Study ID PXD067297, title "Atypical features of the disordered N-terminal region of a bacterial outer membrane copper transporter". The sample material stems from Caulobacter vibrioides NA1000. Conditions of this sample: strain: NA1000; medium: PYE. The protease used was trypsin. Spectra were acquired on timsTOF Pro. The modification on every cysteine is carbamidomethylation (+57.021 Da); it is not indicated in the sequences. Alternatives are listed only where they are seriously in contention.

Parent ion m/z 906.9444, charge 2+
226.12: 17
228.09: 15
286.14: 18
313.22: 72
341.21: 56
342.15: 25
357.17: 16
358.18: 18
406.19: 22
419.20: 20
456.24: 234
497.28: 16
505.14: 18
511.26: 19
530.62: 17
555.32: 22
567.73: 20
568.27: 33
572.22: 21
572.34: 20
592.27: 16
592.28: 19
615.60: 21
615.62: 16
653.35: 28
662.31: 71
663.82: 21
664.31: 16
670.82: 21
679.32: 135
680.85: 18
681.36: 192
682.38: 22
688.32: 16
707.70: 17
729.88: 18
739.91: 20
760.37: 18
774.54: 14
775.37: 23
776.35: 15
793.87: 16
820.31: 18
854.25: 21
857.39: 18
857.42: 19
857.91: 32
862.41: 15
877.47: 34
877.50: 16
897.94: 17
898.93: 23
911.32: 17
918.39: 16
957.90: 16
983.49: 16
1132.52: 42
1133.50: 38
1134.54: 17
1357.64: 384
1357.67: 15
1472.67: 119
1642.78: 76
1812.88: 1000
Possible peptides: unidentified